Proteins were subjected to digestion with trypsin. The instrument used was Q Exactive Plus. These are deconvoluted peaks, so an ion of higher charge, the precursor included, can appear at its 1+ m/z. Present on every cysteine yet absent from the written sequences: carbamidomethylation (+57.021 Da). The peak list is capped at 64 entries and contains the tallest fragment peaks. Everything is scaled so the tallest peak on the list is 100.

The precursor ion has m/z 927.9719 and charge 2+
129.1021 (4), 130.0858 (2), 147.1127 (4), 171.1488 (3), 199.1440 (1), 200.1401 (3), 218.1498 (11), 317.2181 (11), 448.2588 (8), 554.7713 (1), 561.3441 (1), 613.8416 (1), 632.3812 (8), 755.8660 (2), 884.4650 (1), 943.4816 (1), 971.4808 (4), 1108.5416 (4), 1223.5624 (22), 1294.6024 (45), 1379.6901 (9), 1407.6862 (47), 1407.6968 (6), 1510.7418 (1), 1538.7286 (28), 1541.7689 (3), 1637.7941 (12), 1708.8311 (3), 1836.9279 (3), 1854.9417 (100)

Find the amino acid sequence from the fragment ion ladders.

The precursor has m/z 927.9719 and charge 2+, which gives a neutral mass of 1853.929 Da.

The y ladder begins at 19.018 (water plus a proton) and is read from the C-terminus:
y1 147.1127: +128.0949 = K
y2 218.1498: +71.0371 = A
y3 317.2181: +99.0683 = V
y4 448.2588: +131.0407 = M
y5 561.3441: +113.0853 = L/I
y6 632.3812: +71.0371 = A
y8 884.4650: +252.0838 = maybe D + H; order not shown
y ion 1541.7689: +657.3039 = unidentified residues
Spacing between the final y ion and MH+: 313.17 = unidentified residues

b series from the N-terminal end, starting value H+ (1.007):
b2 199.1440: +198.1367 = a gap consistent with V + V
b ion 971.4808: +772.3368 = unidentified residues
b ion 1108.5416: +137.0608 = H
b ion 1223.5624: +115.0208 = D
b ion 1294.6024: +71.0400 = A
b ion 1407.6862: +113.0838 = L/I
b ion 1538.7286: +131.0424 = M
b ion 1637.7941: +99.0655 = V
b ion 1708.8311: +71.0370 = A
What remains between the final b ion and the whole peptide (MH+, less water)? 128.09 = K

Across the two ladders, b 199.1440 to the complement of y 1541.7689: 115.03 = D

The steps fix (198.1367 Da)D(657.3039 Da)HDALMVAK, where a mass stands for residues that they leave open. Each L may be isoleucine.

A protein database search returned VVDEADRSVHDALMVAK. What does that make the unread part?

198.1367 Da is VV, whose residues add up to 198.137.
657.3039 Da is EADRSV, whose residues add up to 657.308.
Total: 1853.931 Da calculated, 1853.929 Da from the precursor.

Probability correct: 0.99
Peaks accounted for: y1-H2O at 129.1021, y1-NH3 at 130.0858, y1 at 147.1127, a2 at 171.1488, b2 at 199.1440, y2-H2O at 200.1401, y2 at 218.1498, y3 at 317.2181, y4 at 448.2588, b10²⁺ at 554.7713, y5 at 561.3441, y11²⁺ at 613.8416, y6 at 632.3812, y8 at 884.4650, a9 at 943.4816, b9 at 971.4808, b10 at 1108.5416, b11 at 1223.5624, b12 at 1294.6024, a13 at 1379.6901, b13 at 1407.6862, b14 at 1538.7286, y14 at 1541.7689, b15 at 1637.7941, b16 at 1708.8311, prec at 1854.9417